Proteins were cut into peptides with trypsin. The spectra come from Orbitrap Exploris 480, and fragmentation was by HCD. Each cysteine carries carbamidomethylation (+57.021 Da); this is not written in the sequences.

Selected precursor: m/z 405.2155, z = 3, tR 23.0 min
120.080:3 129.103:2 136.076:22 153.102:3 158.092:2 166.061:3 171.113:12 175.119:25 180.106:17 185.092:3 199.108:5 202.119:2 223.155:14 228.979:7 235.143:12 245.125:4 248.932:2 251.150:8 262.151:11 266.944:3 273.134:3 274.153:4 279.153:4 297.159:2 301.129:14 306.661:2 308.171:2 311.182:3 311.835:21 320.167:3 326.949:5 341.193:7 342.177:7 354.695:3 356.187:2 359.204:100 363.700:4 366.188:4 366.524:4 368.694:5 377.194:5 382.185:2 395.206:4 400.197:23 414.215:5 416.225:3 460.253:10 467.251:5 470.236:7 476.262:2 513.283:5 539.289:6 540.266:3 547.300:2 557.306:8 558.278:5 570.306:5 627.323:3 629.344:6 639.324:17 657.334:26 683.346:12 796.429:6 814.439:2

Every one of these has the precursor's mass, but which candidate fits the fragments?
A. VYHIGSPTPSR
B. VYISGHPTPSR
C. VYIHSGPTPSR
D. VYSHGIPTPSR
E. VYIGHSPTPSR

It's A: VYHIGSPTPSR. Matches among the b and y ions: 13 for A, 9 for B, 10 for C, 9 for D and 10 for E.

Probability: 99%
Annotated peaks: 136.076 Y immonium, 158.092 y1-NH3, 171.113 int IG, 175.119 y1, 180.106 y3++, 185.092 int SP, 199.108 int PT, 223.155 int HI-CO, 235.143 a2, 245.125 b2-H2O, 251.150 int HI, 262.151 y2, 273.134 int YH-CO, 279.153 y5++, 301.129 int YH, 308.171 int HIG, 320.167 b6-H2O++, 341.193 y3-H2O, 342.177 y3-NH3, 359.204 y3, 368.694 b7-H2O++, 382.185 b3-H2O, 395.206 int HIGS, 400.197 b3, 414.215 int YHI, 460.253 y4, 467.251 y9-H2O++, 476.262 y9++, 513.283 b4, 539.289 y5-H2O, 557.306 y5, 570.306 b5, 629.344 a6, 639.324 b6-H2O, 657.334 b6, 683.346 y7-H2O, 796.429 y8-H2O, 814.439 y8